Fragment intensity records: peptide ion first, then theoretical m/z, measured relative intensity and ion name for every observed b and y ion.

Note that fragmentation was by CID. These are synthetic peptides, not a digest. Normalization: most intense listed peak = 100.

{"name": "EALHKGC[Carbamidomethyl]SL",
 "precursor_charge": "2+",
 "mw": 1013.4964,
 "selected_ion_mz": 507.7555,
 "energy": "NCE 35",
 "mz": [201.087, 219.134, 226.119, 314.171, 351.174, 379.165, 398.692, 407.716, 436.186, 442.208, 443.234, 451.230, 564.281, 579.325, 636.346, 701.340, 796.377, 814.424, 883.409, 885.461],
 "intensity": [24, 14, 1, 5, 61, 54, 11, 100, 8, 62, 41, 57, 68, 9, 2, 82, 10, 23, 3, 2],
 "ann": ["b2", "y2", "b4^2+", "b3", "y6^2+", "y3", "b7^2+", "y7^2+", "y4", "b8^2+", "y8^2+", "b4", "y5", "b5", "b6", "y6", "b7", "y7", "b8", "y8"]}

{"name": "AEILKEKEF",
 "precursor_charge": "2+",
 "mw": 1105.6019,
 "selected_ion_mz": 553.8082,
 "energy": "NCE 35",
 "mz": [166.086, 201.087, 278.179, 295.129, 314.171, 342.700, 397.226, 406.747, 423.224, 427.255, 453.768, 471.269, 518.290, 680.361, 684.393, 793.445, 812.488, 906.529, 941.530, 1035.572],
 "intensity": [14, 10, 5, 9, 10, 3, 9, 14, 7, 5, 33, 100, 10, 16, 8, 16, 20, 10, 25, 1],
 "ann": ["y1", "b2", "b5^2+", "y2", "b3", "b6^2+", "y6^2+", "b7^2+", "y3", "b4", "y7^2+", "b8^2+", "y8^2+", "y5", "b6", "y6", "b7", "y7", "b8", "y8"]}

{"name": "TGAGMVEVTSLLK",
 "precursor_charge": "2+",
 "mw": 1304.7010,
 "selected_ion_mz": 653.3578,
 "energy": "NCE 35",
 "mz": [230.114, 260.197, 287.135, 373.281, 395.239, 418.175, 444.774, 460.313, 510.294, 517.244, 538.805, 561.361, 574.323, 602.834, 646.286, 660.429, 745.355, 789.472, 846.403, 888.540, 933.435, 1019.581, 1046.519, 1076.602, 1147.639, 1159.603, 1204.661],
 "intensity": [3, 4, 4, 5, 1, 17, 1, 25, 2, 26, 2, 21, 8, 5, 3, 15, 10, 88, 9, 100, 2, 14, 2, 30, 5, 12, 1],
 "ann": ["b3", "y2", "b4", "y3", "y7^2+", "b5", "y8^2+", "y4", "y9^2+", "b6", "y10^2+", "y5", "y11^2+", "y12^2+", "b7", "y6", "b8", "y7", "b9", "y8", "b10", "y9", "b11", "y10", "y11", "b12", "y12"]}

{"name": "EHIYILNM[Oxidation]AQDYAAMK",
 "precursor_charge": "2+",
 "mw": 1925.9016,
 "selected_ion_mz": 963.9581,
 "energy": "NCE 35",
 "mz": [349.190, 380.193, 420.228, 449.210, 543.256, 551.273, 583.291, 615.303, 636.292, 656.340, 698.318, 754.348, 769.424, 774.365, 830.907, 883.467, 890.905, 897.413, 899.437, 1030.503, 1044.449, 1101.540, 1158.492, 1229.598, 1271.576, 1344.625, 1384.660, 1507.689, 1547.723, 1578.726, 1649.763, 1660.807, 1780.803],
 "intensity": [16, 24, 15, 2, 14, 2, 23, 4, 3, 44, 34, 3, 58, 23, 19, 18, 27, 42, 64, 10, 27, 10, 100, 8, 99, 14, 44, 7, 45, 13, 8, 15, 4],
 "ann": ["y3", "b3", "y4", "y8^2+", "b4", "b9^2+", "y5", "b10^2+", "y11^2+", "b5", "y6", "b12^2+", "b6", "y13^2+", "y14^2+", "b7", "b15^2+", "y8", "y15^2+", "b8", "y9", "b9", "y10", "b10", "y11", "b11", "y12", "b12", "y13", "b13", "b14", "y14", "b15"]}

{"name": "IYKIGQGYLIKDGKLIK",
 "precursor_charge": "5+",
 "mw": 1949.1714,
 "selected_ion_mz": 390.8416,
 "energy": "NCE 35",
 "mz": [147.113, 167.797, 187.144, 203.128, 225.146, 251.192, 259.670, 260.197, 267.845, 277.155, 279.702, 288.181, 305.539, 337.216, 343.234, 352.211, 373.281, 380.721, 397.588, 401.263, 405.250, 416.596, 426.592, 457.805, 459.282, 462.253, 478.289, 501.376, 514.347, 515.984, 518.334, 526.640, 558.682, 564.335, 575.337, 575.355, 595.879, 602.029, 613.036, 624.390, 639.384, 673.424, 688.419, 696.898, 703.414, 716.930, 760.435, 773.472, 789.456, 801.519, 914.603, 923.499, 1036.583],
 "intensity": [4, 1, 4, 1, 1, 1, 1, 4, 1, 5, 100, 1, 1, 2, 2, 1, 17, 2, 3, 4, 2, 6, 1, 11, 9, 4, 8, 4, 21, 37, 1, 4, 23, 2, 1, 1, 2, 1, 1, 13, 1, 1, 2, 1, 1, 6, 1, 1, 1, 1, 1, 1, 1],
 "ann": ["y1", "y4^3+", "y3^2+", "b3^2+", "y6^3+", "y4^2+", "b4^2+", "y2", "y7^3+", "b2", "y5^2+", "b5^2+", "y8^3+", "y6^2+", "y9^3+", "b6^2+", "y3", "b7^2+", "y10^3+", "y7^2+", "b3", "y11^3+", "b11^3+", "y8^2+", "y12^3+", "b8^2+", "y13^3+", "y4", "y9^2+", "y14^3+", "b4", "b14^3+", "y15^3+", "b15^3+", "b10^2+", "b5", "y10^2+", "b16^3+", "y16^3+", "y11^2+", "b11^2+", "y6", "y12^2+", "b12^2+", "b6", "y13^2+", "b7", "y14^2+", "b14^2+", "y7", "y8", "b8", "b9"]}

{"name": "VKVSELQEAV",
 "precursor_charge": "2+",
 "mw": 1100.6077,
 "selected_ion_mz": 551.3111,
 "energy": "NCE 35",
 "mz": [189.123, 228.171, 272.160, 318.166, 327.239, 392.732, 414.271, 446.225, 457.253, 492.772, 501.777, 543.314, 559.309, 656.398, 688.351, 775.383, 784.456, 874.452, 913.499, 984.536, 1002.547],
 "intensity": [10, 20, 1, 13, 9, 1, 17, 33, 15, 100, 2, 46, 7, 50, 12, 10, 47, 37, 35, 45, 3],
 "ann": ["y2", "b2", "b5^2+", "y3", "b3", "b7^2+", "b4", "y4", "b8^2+", "b9^2+", "y9^2+", "b5", "y5", "b6", "y6", "y7", "b7", "y8", "b8", "b9", "y9"]}

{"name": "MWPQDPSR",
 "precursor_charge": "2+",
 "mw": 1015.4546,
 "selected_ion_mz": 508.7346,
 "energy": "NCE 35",
 "mz": [175.119, 262.151, 318.127, 350.175, 359.204, 415.180, 443.214, 474.231, 543.238, 602.289, 658.265, 699.342, 755.318, 842.350, 885.421],
 "intensity": [1, 1, 49, 34, 5, 1, 2, 2, 1, 1, 4, 100, 1, 1, 1],
 "ann": ["y1", "y2", "b2", "y6^2+", "y3", "b3", "y7^2+", "y4", "b4", "y5", "b5", "y6", "b6", "b7", "y7"]}

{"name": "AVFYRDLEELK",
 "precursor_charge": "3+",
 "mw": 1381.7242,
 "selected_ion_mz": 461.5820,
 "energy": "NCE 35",
 "mz": [147.113, 171.113, 259.645, 260.197, 316.187, 318.181, 319.176, 373.700, 376.690, 389.239, 433.232, 451.751, 481.245, 497.753, 518.282, 533.282, 562.275, 606.817, 618.817, 631.366, 637.346, 656.351, 746.393, 752.373, 865.457, 994.499],
 "intensity": [1, 5, 1, 1, 1, 1, 1, 1, 1, 1, 1, 1, 1, 1, 1, 5, 1, 100, 1, 1, 1, 1, 1, 1, 1, 1],
 "ann": ["y1", "b2", "y4^2+", "y2", "y5^2+", "b3", "b5^2+", "y6^2+", "b6^2+", "y3", "b7^2+", "y7^2+", "b4", "b8^2+", "y4", "y8^2+", "b9^2+", "y9^2+", "b10^2+", "y5", "b5", "y10^2+", "y6", "b6", "b7", "b8"]}

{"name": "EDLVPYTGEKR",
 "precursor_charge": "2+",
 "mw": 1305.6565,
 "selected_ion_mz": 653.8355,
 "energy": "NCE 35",
 "mz": [245.077, 295.666, 303.214, 358.161, 377.198, 425.725, 432.257, 457.229, 475.259, 489.278, 531.801, 554.282, 589.314, 590.326, 717.345, 753.389, 818.393, 850.442, 875.415, 949.510, 1004.457, 1062.594, 1132.552, 1177.621],
 "intensity": [6, 1, 5, 19, 1, 16, 1, 8, 5, 2, 12, 1, 3, 2, 1, 1, 1, 100, 1, 4, 4, 1, 1, 1],
 "ann": ["b2", "y5^2+", "y2", "b3", "y6^2+", "y7^2+", "y3", "b4", "y8^2+", "y4", "y9^2+", "b5", "y10^2+", "y5", "b6", "y6", "b7", "y7", "b8", "y8", "b9", "y9", "b10", "y10"]}

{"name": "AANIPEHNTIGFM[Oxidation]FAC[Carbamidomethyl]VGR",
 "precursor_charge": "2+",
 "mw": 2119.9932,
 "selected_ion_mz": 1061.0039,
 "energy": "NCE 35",
 "mz": [331.209, 370.208, 467.261, 491.239, 531.272, 562.277, 587.281, 596.304, 633.317, 694.826, 709.345, 733.363, 763.356, 780.369, 827.877, 847.406, 856.380, 876.403, 932.945, 945.437, 948.453, 989.967, 1003.449, 1025.485, 1118.559, 1173.554, 1265.627, 1274.602, 1388.645, 1412.663, 1525.704, 1559.731, 1630.768, 1654.746, 1751.799, 1790.799, 1889.867, 1946.889],
 "intensity": [2, 4, 1, 8, 1, 6, 1, 3, 1, 2, 11, 12, 13, 2, 3, 12, 8, 100, 16, 1, 13, 8, 9, 7, 5, 12, 10, 12, 19, 5, 9, 1, 4, 3, 29, 1, 3, 2],
 "ann": ["y3", "b4", "b5", "y4", "b10^2+", "y5", "y10^2+", "b6", "b12^2+", "y12^2+", "y6", "b7", "y13^2+", "b14^2+", "y14^2+", "b8", "y7", "y15^2+", "y16^2+", "b17^2+", "b9", "y17^2+", "y8", "y18^2+", "b11", "y10", "b12", "y11", "y12", "b13", "y13", "b14", "b15", "y14", "y15", "b16", "b17", "b18"]}

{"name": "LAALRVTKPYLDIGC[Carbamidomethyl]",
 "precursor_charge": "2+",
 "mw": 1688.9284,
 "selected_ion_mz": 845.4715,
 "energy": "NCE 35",
 "mz": [236.070, 256.166, 349.154, 363.237, 369.250, 427.285, 464.181, 475.811, 483.242, 525.351, 533.766, 557.343, 577.265, 583.300, 613.885, 624.419, 661.350, 671.398, 717.892, 725.467, 727.940, 740.328, 753.411, 756.451, 837.381, 853.562, 950.615, 965.476, 1066.524, 1113.678, 1165.592, 1226.762, 1321.693, 1341.789, 1434.777, 1454.873, 1505.814, 1511.894, 1576.852],
 "intensity": [1, 1, 5, 1, 1, 1, 5, 1, 1, 15, 1, 3, 6, 2, 8, 12, 2, 67, 4, 45, 45, 5, 11, 12, 27, 100, 4, 13, 5, 15, 4, 23, 2, 16, 1, 1, 1, 1, 1],
 "ann": ["y2", "b3", "y3", "b7^2+", "b4", "b8^2+", "y4", "b9^2+", "y8^2+", "b5", "y9^2+", "b10^2+", "y5", "y10^2+", "b11^2+", "b6", "y11^2+", "b12^2+", "y12^2+", "b7", "b13^2+", "y6", "y13^2+", "b14^2+", "y7", "b8", "b9", "y8", "y9", "b10", "y10", "b11", "y11", "b12", "y12", "b13", "y13", "b14", "y14"]}

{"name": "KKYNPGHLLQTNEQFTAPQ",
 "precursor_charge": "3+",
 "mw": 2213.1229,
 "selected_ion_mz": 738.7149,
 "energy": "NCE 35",
 "mz": [244.129, 257.197, 315.166, 316.182, 413.222, 416.214, 420.261, 469.764, 526.306, 534.303, 563.282, 590.335, 640.859, 688.378, 697.881, 762.402, 763.884, 792.394, 825.437, 826.431, 840.921, 897.942, 899.965, 934.427, 938.521, 950.489, 979.474, 986.008, 1034.534, 1035.474, 1043.521, 1051.605, 1163.533, 1179.663, 1276.617, 1389.701, 1394.754],
 "intensity": [10, 1, 1, 1, 1, 1, 1, 1, 1, 1, 1, 1, 1, 1, 1, 1, 1, 1, 1, 1, 1, 1, 1, 1, 1, 7, 1, 100, 3, 1, 1, 1, 1, 1, 1, 1, 1],
 "ann": ["y2", "b2", "y3", "b5^2+", "b7^2+", "y4", "b3", "b8^2+", "b9^2+", "b4", "y5", "b10^2+", "b11^2+", "b6", "b12^2+", "b13^2+", "y13^2+", "y14^2+", "b7", "b14^2+", "y15^2+", "y16^2+", "b15^2+", "y8", "b8", "b16^2+", "y17^2+", "b17^2+", "b18^2+", "y9", "y18^2+", "b9", "y10", "b10", "y11", "y12", "b12"]}

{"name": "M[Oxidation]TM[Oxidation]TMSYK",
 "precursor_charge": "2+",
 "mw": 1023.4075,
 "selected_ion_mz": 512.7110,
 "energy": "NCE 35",
 "mz": [147.113, 249.090, 310.176, 315.152, 388.669, 396.126, 397.208, 439.193, 497.173, 528.249, 628.214, 629.296, 715.246, 776.332, 877.379, 878.309],
 "intensity": [3, 30, 27, 1, 8, 23, 78, 14, 14, 28, 17, 68, 8, 100, 24, 21],
 "ann": ["y1", "b2", "y2", "y5^2+", "y6^2+", "b3", "y3", "y7^2+", "b4", "y4", "b5", "y5", "b6", "y6", "y7", "b7"]}